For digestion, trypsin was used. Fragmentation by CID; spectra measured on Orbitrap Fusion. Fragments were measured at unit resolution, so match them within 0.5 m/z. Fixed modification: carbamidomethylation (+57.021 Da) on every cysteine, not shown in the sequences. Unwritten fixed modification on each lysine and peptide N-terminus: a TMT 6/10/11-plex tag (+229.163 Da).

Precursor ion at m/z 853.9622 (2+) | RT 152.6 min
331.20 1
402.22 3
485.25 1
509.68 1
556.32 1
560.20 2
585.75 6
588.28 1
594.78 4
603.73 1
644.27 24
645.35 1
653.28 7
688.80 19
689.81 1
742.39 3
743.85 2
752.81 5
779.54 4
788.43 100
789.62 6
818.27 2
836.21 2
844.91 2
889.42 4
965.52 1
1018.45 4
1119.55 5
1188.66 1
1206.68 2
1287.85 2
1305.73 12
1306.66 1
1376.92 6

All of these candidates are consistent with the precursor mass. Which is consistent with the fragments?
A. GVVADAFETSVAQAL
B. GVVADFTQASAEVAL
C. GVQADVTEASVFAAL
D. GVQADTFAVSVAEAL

GVVADAFETSVAQAL (A). Matches among the b and y ions: 15 for A, 5 for B, 1 for C and 2 for D.

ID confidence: 99%
Peak identities:
* 331.20 = y3
* 402.22 = y4
* 588.28 = y6
* 653.28 = b5-H2O
* 742.39 = b6
* 818.27 = y8
* 889.42 = b7
* 1119.55 = b9
* 1305.73 = b11
* 1306.66 = b11 M+1
* 1376.92 = b12